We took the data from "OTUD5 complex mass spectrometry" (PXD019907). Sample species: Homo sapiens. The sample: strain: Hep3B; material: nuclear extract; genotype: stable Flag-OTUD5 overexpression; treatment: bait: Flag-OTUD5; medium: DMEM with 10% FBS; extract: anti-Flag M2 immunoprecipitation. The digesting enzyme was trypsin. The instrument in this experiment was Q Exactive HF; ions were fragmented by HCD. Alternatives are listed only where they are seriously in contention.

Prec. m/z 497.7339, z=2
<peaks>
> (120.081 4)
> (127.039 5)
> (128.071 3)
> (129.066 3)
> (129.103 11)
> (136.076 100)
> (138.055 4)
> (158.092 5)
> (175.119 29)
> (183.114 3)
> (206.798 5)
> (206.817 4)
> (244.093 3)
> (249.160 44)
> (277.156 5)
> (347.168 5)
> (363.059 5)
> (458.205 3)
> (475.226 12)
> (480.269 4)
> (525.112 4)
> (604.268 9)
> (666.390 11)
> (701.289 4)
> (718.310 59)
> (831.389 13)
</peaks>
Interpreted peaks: [(175.119, "y1"), (347.168, "y3"), (475.226, "y4"), (604.268, "y5"), (718.310, "y6"), (831.389, "y7"), (277.156, "b2"), (158.092, "y1-NH3"), (701.289, "y6-NH3"), (249.160, "a2"), (244.093, "internal NE"), (136.076, "immonium Y")]
Peptide: YLNEQGDR
Conf.: 99%
Modified residues: none; Precursor mass error: +1.7 ppm; Share of listed intensity explained: 81%; Bonds covered: 6 of 7; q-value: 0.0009; Protein match: H/ACA ribonucleoprotein complex subunit 3 (NOP10, Q9NPE3); Order not fixed by the main ion series: G6-D7